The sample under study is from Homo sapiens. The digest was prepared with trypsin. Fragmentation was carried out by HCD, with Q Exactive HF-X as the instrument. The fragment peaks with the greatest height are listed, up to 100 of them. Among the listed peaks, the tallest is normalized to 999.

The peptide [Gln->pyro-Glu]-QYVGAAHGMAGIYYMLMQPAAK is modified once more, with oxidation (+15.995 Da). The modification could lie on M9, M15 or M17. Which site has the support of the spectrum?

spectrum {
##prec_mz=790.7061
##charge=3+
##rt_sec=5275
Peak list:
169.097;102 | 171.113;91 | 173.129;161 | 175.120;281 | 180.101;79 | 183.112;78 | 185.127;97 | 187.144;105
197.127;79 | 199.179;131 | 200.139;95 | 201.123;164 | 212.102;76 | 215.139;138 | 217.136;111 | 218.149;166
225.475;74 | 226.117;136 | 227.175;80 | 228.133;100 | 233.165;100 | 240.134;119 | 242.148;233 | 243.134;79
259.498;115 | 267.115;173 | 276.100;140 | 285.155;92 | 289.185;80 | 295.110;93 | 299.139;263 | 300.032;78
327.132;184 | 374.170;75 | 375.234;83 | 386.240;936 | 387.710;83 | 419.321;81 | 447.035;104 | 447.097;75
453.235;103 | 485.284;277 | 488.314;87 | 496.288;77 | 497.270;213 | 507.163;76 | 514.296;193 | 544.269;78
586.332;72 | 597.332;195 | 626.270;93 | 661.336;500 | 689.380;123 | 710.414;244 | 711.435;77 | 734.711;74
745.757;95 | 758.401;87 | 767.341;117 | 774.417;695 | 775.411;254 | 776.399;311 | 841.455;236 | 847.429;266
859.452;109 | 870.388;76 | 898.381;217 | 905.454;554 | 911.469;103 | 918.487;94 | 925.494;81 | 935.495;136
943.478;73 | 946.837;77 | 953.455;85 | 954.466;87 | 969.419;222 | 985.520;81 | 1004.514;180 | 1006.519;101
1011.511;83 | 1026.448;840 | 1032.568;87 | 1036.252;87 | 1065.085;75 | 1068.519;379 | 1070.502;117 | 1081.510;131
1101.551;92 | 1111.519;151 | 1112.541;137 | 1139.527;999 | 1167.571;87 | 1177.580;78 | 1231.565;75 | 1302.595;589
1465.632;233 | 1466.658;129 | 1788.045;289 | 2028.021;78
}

The signal assigned to y7++ at 387.710, y6 at 661.336 and y7 at 774.417 is compatible with M17 and not with M15. The site that agrees with y7 at 774.417, b11 at 1026.448 and b12 at 1139.527 is M17 and not M9. The modification is placed on M17, which gives [Gln->pyro-Glu]-QYVGAAHGMAGIYYMLM[Oxidation]QPAAK.

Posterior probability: 99%
Marked peaks: 1139.527 is b12, 386.240 is y4, 1026.448 is b11, 774.417 is y7, 1302.595 is b13, 905.454 is y8, 661.336 is y6, 1068.519 is y9, 299.139 is internal YY-CO, 710.414 is y7-CH4SO, 841.455 is y8-CH4SO, 1465.632 is b14, 242.148 is internal AGI, 969.419 is b10, 898.381 is b9, 497.270 is y5-NH3, 597.332 is y6-CH4SO, 514.296 is y5, 327.132 is internal YY, 1004.514 is y9-CH4SO, 267.115 is internal YM-CO, 218.149 is y2, 201.123 is y2-NH3, 276.100 is internal M[Oxidation]Q, 226.117 is internal QP, 240.134 is internal PAA, 767.341 is b8, 453.235 is y8++, 169.097 is internal PA, 228.133 is internal VGA, 200.139 is y2-H2O, 295.110 is internal YM, 171.113 is internal GI, 387.710 is y7++, 289.185 is y3, 870.388 is a9, 1231.565 is y10, 374.170 is b3